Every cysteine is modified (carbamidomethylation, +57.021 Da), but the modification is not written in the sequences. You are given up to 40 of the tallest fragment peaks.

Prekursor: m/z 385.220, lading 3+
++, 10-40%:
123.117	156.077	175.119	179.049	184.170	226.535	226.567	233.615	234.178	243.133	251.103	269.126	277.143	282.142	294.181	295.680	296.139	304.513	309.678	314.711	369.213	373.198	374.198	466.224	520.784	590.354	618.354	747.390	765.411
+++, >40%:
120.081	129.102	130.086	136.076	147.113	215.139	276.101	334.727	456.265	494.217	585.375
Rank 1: LEHRPNLFK
Chance of being right: 0.99
Next best: none in contention
Mods: none
Elemental formula: C53H84N16O13
Calculated monoisotopic mass: 1152.6404 Da
Intensity explained: 46%
Source protein: Copper amine oxidase N-terminal domain-containing protein (CBS1_02210, A0ABX5QQH7)
Location: 200-208
Taxon: Fervidobacterium changbaicum
Precursor neutral mass: 1152.638 Da
Order not fixed by the main ion series: H3-R4, P5-N6
Fragment annotation: 120.081 imm(F), 129.102 y1-H2O, 215.139 a2, 147.113 y1, 130.086 y1-NH3, 456.265 y7++, 520.784 y8++, 618.354 y5, 747.390 b6, 294.181 y2, 374.198 b6++, 304.513 y7+++, 243.133 b2

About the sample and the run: Organism: Fervidobacterium changbaicum. Sample conditions: strain: CBS-1; genome: CP026721. The enzyme used for digestion was trypsin. Note that the instrument was Orbitrap Exploris 480.